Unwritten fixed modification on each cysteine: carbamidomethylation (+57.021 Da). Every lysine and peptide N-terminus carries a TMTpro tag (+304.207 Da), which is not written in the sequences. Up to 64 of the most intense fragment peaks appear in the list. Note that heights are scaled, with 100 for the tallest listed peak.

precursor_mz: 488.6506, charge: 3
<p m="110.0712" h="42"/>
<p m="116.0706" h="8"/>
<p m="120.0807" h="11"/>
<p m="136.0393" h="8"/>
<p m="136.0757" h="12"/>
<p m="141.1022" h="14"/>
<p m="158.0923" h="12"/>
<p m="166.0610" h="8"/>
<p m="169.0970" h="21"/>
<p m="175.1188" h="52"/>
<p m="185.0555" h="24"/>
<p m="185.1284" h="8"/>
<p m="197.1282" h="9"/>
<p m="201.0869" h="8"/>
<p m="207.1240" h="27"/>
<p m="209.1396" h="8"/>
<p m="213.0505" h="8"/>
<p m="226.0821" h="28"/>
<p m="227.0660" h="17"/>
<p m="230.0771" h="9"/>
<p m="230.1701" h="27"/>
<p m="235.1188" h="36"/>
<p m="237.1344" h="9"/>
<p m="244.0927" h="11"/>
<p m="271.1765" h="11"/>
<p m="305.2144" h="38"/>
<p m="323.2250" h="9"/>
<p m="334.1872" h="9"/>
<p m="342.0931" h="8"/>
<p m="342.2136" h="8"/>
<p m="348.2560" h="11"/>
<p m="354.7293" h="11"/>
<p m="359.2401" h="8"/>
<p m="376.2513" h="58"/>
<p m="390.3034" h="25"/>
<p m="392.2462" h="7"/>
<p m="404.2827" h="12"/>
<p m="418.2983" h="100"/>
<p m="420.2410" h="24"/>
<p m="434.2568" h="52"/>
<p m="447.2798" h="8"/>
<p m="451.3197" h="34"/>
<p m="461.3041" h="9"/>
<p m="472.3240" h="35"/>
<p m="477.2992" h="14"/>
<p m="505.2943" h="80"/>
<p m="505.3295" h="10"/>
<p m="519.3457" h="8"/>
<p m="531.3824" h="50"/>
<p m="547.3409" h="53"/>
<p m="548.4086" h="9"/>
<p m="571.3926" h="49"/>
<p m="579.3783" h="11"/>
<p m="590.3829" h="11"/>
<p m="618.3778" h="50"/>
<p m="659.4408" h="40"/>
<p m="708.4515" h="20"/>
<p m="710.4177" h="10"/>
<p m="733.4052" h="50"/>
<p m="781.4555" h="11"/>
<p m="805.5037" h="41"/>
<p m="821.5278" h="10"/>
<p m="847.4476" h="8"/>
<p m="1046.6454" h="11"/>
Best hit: ILQPHVIALR 99%
Modifications: only the fixed ones; Formula: C62[13C]7H119N17[15N]2O15; Theoretical neutral mass: 1462.9309 Da; Mass error: -0.6 ppm; Explained intensity: 39%; Backbone bonds with an ion: 8 of 9; Taxon: Homo sapiens; Measured neutral mass: 1462.930 Da
Assigned peaks: 110.0712 [immonium H], 158.0923 [y1-NH3+], 175.1188 [y1+], 271.1765 [y2-NH3+], 305.2144 [whole tag], 334.1872 [int(PHV)], 342.2136 [y3-NH3+], 354.7293 [y6++], 359.2401 [y3+], 390.3034 [a1+], 418.2983 [b1+], 447.2798 [b5++], 472.3240 [y4+], 531.3824 [b2+], 571.3926 [y5+], 659.4408 [b3+], 708.4515 [y6+], 805.5037 [y7+], 1046.6454 [y9+]

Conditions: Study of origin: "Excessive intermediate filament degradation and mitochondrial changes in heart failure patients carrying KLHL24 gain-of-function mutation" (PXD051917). Biological source: Homo sapiens. Protease for the digest: trypsin. Acquisition details: instrument Orbitrap Exploris 480, fragmentation HCD.